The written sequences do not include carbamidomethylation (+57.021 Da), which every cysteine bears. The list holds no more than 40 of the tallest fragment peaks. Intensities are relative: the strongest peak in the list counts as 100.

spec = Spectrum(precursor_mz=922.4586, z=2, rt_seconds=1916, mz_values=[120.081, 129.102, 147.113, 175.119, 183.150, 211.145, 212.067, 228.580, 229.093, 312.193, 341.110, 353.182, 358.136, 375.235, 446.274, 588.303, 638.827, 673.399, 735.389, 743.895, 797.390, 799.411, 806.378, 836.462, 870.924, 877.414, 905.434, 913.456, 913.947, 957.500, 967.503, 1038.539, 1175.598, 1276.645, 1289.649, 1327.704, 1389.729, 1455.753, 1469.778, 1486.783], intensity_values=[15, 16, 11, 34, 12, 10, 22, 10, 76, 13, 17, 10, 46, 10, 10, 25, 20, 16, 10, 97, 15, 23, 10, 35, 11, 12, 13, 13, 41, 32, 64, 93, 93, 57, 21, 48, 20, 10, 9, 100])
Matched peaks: y1 175.119 | internal PL-28 183.150 | internal PL 211.145 | b2-17 212.067 | b2 229.093 | internal PLT 312.193 | b3-17 341.110 | b3 358.136 | y3 375.235 | y4 446.274 | y10^2 588.303 | y11^2 638.827 | y6 673.399 | y13-17^2 735.389 | y13^2 743.895 | y14-18^2 799.411 | b7 806.378 | y7 836.462 | b8 877.414 | precursor-18^2 913.456 | precursor-17^2 913.947 | y8 967.503 | y9 1038.539 | y10 1175.598 | y11 1276.645 | y12 1389.729 | y13 1486.783
Possible peptides:
- NNEPLTHAMYNLASLR 0.99
Modifications: none; Elemental formula: C79H126N24O25S; Calculated mass: 1842.9047 Da; Precursor error: -1.1 ppm; Cleavages seen: 12 of 15; Source protein: ATP-dependent RNA helicase DHX30 (DHX30, Q7L2E3); Neutral mass: 1842.903 Da

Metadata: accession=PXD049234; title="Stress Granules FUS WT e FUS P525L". Species: Homo sapiens. Experimental condition: material: stress granule immunoprecipitate; genotype: FUS P525L; treatment: anti-GFP pull-down (GFP-G3BP1); stress: sodium arsenite 0.5 mM. enzyme=trypsin. The instrument was Orbitrap Exploris 480, and the fragmentation method was HCD.